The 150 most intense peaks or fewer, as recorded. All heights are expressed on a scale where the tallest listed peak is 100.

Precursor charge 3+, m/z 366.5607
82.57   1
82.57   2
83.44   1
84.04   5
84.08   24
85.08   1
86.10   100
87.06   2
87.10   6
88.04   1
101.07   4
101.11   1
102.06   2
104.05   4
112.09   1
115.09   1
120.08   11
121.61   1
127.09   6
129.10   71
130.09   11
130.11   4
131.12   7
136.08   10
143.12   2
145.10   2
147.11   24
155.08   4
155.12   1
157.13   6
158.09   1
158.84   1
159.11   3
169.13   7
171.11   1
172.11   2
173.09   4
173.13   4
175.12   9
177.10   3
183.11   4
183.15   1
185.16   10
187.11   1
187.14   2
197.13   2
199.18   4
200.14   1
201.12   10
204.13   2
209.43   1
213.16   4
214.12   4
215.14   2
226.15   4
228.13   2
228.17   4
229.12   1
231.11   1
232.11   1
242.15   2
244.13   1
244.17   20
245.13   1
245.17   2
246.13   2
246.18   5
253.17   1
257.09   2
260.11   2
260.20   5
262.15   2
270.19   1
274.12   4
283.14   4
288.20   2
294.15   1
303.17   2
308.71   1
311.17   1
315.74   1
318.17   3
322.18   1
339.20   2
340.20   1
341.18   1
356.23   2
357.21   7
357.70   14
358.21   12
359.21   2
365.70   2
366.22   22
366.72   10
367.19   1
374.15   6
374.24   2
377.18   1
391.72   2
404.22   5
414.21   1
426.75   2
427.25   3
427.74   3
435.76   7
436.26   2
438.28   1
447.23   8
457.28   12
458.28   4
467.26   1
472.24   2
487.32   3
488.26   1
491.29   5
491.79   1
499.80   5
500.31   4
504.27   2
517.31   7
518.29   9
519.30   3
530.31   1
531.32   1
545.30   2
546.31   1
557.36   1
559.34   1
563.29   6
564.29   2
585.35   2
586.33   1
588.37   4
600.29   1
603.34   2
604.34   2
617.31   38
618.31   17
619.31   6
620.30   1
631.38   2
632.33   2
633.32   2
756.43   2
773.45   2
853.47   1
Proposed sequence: VKPGQTIQVK
Reliability: 0.99
Formula: C49H88N14O14
Calculated mass: 1096.6604 Da
Share of listed intensity explained: 45%
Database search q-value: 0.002
Annotation:
m/z 147.11: y(1)
m/z 246.18: y(2)
m/z 374.24: y(3)
m/z 487.32: y(4)
m/z 244.17: y(4)++
m/z 588.37: y(5)
m/z 773.45: y(7)
m/z 435.76: y(8)++
m/z 499.80: y(9)++
m/z 228.17: b(2)
m/z 426.75: b(8)++
m/z 129.10: y(1)-H2O
m/z 130.09: y(1)-NH3
m/z 356.23: y(3)-H2O
m/z 357.21: y(3)-NH3
m/z 756.43: y(7)-NH3
m/z 853.47: y(8)-NH3
m/z 427.25: y(8)-NH3++
m/z 491.29: y(9)-NH3++
m/z 183.11: b(4)-NH3++
m/z 283.14: internal PGQ
m/z 84.04: imm(Q-NH3)
m/z 84.08: imm(K-NH3)
m/z 86.10: imm(L/I)
m/z 101.07: imm(Q)
m/z 101.11: imm(K)
m/z 85.08: imm(K-NH3) isotope
m/z 87.10: imm(L/I) isotope
m/z 130.11: y(1)-H2O isotope
m/z 427.74: y(8)-NH3++ isotope
m/z 436.26: y(8)++ isotope
m/z 500.31: y(9)++ isotope

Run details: Proteolysis was carried out with trypsin.